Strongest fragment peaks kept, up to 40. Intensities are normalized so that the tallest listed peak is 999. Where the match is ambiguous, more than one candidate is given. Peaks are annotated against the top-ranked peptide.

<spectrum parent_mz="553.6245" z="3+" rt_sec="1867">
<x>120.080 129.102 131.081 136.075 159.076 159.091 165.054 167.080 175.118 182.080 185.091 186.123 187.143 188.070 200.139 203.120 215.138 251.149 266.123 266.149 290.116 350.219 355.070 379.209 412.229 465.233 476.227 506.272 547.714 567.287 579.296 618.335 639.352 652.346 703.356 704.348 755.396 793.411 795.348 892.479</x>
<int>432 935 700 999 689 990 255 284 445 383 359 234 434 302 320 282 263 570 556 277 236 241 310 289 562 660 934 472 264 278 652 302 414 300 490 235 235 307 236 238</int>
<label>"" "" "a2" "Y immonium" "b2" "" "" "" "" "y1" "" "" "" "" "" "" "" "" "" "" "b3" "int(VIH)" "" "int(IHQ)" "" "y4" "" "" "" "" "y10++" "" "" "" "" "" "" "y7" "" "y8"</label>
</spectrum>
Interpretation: TGMVIHQVEAKPSVY (prob. 99%)
Calculated mass: 1657.8498 Da; Mass error: +1.1 ppm; Cleavages seen: 7 of 14; Organism: Canis lupus; Peptide ends: one end was not made by the enzyme; Order not fixed by the main ion series: T1-G2, V4-I5, H6-Q7, E9-K11, P12-V14

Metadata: Sampled organism(s): Canis lupus familiaris. Sample details: strain: MDCK; material: cells; genotype: FLAG-tagged ASK1 stable expression with tetracycline-inducible Scrib shRNA; extract: biotin switch, anti-FLAG immunoprecipitation of ASK1, trypsin digest. Peptides were generated by digestion with trypsin. Spectra from Q Exactive.